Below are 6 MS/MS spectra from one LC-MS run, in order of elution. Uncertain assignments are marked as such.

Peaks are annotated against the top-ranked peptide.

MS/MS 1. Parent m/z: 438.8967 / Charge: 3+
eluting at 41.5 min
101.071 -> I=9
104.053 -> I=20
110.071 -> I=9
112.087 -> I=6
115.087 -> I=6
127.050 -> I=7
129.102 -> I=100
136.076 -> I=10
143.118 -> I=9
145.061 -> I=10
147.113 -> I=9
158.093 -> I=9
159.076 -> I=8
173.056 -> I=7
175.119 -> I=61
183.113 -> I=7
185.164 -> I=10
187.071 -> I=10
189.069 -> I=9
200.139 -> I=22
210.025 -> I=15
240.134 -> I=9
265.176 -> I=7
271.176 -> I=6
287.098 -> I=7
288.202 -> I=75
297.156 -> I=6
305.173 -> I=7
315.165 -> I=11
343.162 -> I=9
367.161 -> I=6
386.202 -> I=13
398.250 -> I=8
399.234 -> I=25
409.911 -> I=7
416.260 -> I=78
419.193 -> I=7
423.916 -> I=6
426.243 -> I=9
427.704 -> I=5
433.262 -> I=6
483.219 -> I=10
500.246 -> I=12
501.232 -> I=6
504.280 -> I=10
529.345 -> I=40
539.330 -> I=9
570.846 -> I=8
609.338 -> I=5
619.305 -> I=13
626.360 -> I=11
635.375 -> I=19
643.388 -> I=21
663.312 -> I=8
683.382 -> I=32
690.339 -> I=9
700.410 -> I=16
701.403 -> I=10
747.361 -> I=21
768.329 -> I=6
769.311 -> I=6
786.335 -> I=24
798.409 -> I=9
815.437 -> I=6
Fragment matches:
  175.119 y1 +R
  288.202 y2 +L
  416.260 y3 +Q
  529.345 y4 +L
  265.176 y4²⁺
  643.388 y5 +N
  700.410 y6 +G
  815.437 y7 +N(deam)
  200.139 b2 +AK
  315.165 b3 +D
  386.202 b4 +A
  500.246 b5 +N
  786.335 b8 +N(deam)GN
  158.093 y1-NH3
  271.176 y2-NH3
  398.250 y3-H2O
  399.234 y3-NH3
  626.360 y5-NH3
  683.382 y6-NH3
  798.409 y7-NH3
  183.113 b2-NH3
  297.156 b3-H2O
  483.219 b5-NH3
  768.329 b8-H2O
  769.311 b8-NH3
  145.061 int N(deam)G-CO
  159.076 int DA-CO
  173.056 int N(deam)G
  187.071 int DA
  287.098 int NN(deam)G
  101.071 Imm-Q
  112.087 Imm-R-NH3
Shortlist:
- AKDANN(deam)GNLQLR (prob. 98%)
Modified residues: deamidation on N6 | Molecular formula: C53H91N19O20 | From protein: Lupus La protein (SSB, P05455) | Taxon: Homo sapiens | Measured neutral mass: 1313.668 Da

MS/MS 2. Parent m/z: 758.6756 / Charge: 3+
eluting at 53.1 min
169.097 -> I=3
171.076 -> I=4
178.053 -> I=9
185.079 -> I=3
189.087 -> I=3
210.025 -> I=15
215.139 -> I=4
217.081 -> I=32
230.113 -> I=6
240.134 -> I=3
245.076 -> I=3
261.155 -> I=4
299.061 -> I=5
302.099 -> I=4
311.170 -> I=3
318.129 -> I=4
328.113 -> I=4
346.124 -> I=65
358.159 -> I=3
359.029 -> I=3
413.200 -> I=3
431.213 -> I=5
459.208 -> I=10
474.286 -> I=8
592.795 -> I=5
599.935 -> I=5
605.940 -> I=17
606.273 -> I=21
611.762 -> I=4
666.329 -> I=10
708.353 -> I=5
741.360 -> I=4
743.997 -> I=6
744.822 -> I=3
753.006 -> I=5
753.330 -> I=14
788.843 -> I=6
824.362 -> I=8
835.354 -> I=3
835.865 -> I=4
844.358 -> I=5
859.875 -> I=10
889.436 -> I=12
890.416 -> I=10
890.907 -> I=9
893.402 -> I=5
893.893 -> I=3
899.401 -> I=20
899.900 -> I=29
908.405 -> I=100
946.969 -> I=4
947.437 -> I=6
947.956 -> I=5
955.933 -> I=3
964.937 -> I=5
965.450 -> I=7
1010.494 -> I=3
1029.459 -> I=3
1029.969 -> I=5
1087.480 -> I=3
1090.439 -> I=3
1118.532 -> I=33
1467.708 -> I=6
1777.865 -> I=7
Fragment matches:
  261.155 y3 +GGK
  741.360 y8
  592.795 y12²⁺
  753.330 y15²⁺ +PAD(k)
  788.843 y16²⁺ +A
  824.362 y17²⁺ +A
  859.875 y18²⁺ +A
  908.405 y19²⁺ +P
  964.937 y20²⁺ +L
  1029.459 y21²⁺ +E
  217.081 b2 +TD
  346.124 b3 +E
  459.208 b4 +L
  1090.439 b11
  835.865 b16²⁺
  744.822 y15-NH3²⁺
  899.401 y19-H2O²⁺
  899.900 y19-NH3²⁺
  955.933 y20-H2O²⁺
  328.113 b3-H2O
  189.087 a2
  318.129 a3
  431.213 a4
  753.006 precursor-NH3³⁺
  169.097 int PA
  240.134 int PAA
  245.076 int DE
  311.170 int PAAA
  358.159 int DEL
  1029.969 y21²⁺ iso1
Shortlist:
- TDELPAAAPADSAREHGSQAGGK + a potassium ion in place of a proton (+37.956 Da) (site open) (prob. 90%)
From protein: Clustered mitochondria protein homolog (Cluh, A0A0R4J140) | Taxon: Mus musculus | Measured neutral mass: 2273.005 Da

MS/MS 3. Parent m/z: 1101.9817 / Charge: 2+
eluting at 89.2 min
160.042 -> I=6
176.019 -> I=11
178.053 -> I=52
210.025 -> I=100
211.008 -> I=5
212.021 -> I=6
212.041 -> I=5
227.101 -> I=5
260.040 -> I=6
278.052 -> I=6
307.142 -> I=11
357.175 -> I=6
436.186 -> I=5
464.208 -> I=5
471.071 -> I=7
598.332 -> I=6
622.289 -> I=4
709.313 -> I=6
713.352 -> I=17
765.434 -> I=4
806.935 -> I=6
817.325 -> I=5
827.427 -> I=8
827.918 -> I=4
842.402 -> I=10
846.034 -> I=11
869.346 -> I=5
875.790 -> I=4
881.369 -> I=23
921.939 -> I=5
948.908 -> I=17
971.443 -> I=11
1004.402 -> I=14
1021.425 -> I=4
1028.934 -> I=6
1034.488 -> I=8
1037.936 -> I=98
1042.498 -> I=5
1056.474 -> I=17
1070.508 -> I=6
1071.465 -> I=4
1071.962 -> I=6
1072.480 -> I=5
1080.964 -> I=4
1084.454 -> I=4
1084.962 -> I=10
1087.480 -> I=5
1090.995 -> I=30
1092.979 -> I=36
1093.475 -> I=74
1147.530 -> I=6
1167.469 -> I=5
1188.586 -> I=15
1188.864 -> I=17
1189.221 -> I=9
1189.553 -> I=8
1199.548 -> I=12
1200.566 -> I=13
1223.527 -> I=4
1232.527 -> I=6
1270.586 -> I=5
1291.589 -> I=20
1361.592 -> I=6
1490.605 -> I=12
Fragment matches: nothing assigned
Shortlist: no peptide assigned
Measured neutral mass: 2201.949 Da

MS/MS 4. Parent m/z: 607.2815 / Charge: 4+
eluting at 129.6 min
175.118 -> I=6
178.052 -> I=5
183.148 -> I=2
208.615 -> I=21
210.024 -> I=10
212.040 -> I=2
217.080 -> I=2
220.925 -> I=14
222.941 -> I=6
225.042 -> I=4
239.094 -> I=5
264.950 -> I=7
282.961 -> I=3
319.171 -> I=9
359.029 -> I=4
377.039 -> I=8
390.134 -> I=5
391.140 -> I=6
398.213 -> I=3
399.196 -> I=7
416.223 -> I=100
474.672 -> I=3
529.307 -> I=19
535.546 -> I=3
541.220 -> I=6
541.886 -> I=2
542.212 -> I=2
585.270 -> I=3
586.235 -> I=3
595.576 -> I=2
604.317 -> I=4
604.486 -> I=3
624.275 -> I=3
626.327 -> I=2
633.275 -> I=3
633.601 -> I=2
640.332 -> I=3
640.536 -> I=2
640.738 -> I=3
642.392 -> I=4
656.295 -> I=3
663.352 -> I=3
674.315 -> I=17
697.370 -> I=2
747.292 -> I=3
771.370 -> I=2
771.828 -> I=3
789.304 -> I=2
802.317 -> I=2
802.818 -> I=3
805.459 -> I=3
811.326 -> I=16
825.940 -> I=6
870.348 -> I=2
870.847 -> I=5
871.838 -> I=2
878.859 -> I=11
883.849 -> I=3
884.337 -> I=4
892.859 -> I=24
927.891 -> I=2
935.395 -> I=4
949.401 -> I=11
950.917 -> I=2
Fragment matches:
  175.118 y1 +R
  319.171 y3 +GS
  416.223 y4 +P
  208.615 y4²⁺
  529.307 y5 +L
  642.392 y6 +I
  805.459 y7 +Y
  771.828 y13²⁺
  674.315 b6
  771.370 b7 +P
  811.326 b14²⁺
  892.859 b15²⁺ +Y
  949.401 b16²⁺ +I
  398.213 y4-H2O
  399.196 y4-NH3
  802.317 b14-H2O²⁺
  802.818 b14-NH3²⁺
  883.849 b15-H2O²⁺
Shortlist:
- KGLEMDPIDC(cam)TPPEYILPGSR with a calcium ion in place of two protons (+37.947 Da); the site is not settled (prob. 40%)
Measured neutral mass: 2425.097 Da

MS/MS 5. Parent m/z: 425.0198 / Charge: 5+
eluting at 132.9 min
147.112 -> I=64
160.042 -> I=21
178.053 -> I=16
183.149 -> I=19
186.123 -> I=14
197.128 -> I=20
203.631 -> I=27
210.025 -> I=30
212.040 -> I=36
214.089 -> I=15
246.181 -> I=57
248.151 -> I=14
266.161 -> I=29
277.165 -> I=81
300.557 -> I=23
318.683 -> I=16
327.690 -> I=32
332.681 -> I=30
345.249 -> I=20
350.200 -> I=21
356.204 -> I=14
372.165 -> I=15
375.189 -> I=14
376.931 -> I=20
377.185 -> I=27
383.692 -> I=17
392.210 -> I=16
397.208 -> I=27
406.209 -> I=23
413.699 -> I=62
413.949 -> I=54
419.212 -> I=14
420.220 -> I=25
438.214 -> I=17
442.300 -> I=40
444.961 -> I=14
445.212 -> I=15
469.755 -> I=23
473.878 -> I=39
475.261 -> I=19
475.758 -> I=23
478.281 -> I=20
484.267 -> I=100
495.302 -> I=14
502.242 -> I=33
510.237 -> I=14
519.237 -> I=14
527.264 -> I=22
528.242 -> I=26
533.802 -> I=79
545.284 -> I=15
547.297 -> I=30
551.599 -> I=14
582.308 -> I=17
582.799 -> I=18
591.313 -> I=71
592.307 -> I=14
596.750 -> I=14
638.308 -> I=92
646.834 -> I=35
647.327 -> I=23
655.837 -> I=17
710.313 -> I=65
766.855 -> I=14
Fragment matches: nothing assigned
Shortlist: no reliable match
Measured neutral mass: 2120.063 Da

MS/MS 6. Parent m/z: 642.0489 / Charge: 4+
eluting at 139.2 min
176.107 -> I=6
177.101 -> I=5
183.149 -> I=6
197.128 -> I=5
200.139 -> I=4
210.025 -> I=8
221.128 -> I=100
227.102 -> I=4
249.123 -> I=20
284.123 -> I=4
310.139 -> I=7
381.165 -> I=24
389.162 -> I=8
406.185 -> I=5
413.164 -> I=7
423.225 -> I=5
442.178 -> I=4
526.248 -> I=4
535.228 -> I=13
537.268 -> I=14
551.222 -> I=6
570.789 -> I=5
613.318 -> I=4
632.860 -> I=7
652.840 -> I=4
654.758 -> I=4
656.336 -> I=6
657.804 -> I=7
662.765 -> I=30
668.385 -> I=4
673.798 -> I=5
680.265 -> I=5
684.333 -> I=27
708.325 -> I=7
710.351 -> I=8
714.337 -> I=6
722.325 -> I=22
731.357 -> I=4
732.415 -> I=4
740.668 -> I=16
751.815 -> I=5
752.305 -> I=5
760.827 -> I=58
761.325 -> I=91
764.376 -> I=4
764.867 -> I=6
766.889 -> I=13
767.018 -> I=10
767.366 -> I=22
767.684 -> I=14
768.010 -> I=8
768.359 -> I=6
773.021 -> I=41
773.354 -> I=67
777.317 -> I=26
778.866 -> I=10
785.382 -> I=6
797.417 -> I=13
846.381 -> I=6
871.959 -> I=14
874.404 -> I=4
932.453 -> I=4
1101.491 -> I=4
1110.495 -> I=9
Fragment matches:
  406.185 y3 +C(cam)AR
  535.228 y4 +E
  761.325 y6 +PE
  381.165 y6²⁺
  874.404 y7 +L
  662.765 y11²⁺
  760.827 y13²⁺ +PV
  1110.495 y19²⁺
  249.123 b2 +TF
  785.382 b7
  932.453 b8 +F
  389.162 y3-NH3
  751.815 y13-H2O²⁺
  752.305 y13-NH3²⁺
  1101.491 y19-H2O²⁺
  767.366 b7-H2O
  768.359 b7-NH3
  221.128 a2
  197.128 int PV
  227.102 int PE
  310.139 int PPD
  423.225 int PPDL
  537.268 int PPDLN
  684.333 int PPDLNF
Shortlist:
- TFPPDLNFLPVPGEELPEEC(cam)AR, carrying a potassium ion in place of a proton (+37.956 Da) at an undetermined site (prob. 40%)
Measured neutral mass: 2564.166 Da

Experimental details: Organisms in this study: Homo sapiens and Mus musculus. Cleaved with trypsin. Spectra from Q Exactive.